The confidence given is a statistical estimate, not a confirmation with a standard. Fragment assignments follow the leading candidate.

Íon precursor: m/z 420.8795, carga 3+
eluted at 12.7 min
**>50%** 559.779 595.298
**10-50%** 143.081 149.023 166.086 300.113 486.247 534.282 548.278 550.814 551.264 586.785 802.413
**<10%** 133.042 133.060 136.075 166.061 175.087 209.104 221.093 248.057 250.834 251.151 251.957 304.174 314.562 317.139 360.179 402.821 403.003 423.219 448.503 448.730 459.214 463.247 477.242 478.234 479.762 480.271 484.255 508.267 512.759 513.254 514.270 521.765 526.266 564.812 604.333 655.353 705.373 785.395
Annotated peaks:
y1 +F: 166.086
y6: 705.373
y7 +P: 802.413
y8++ +R: 479.762
y9++ +C[Carbamidomethyl]: 559.779
y10++ +A: 595.298
b2 +AA: 143.081
b4 +C[Carbamidomethyl]R: 459.214
b9++: 484.255
b10++ +Q: 548.278
y7-NH3: 785.395
y9-NH3++: 551.264
y10-NH3++: 586.785
int. C[Carbamidomethyl]R: 317.139
immonium C(cam): 133.042
Sequence: AAC[Carbamidomethyl]RPGPRTQF (99%)
Modifications: carbamidomethylation on C3 | Chemical formula: C53H85N19O15S | Precursor mass error: -2.1 ppm | Intensity explained: 62% | Cleavages seen: 7 of 10 | Observed mass: 1259.617 Da | Termini: one end was not made by the enzyme

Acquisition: Peptides were produced with chymotrypsin as the protease. Instrument used: Q Exactive. Fragmentation used: HCD.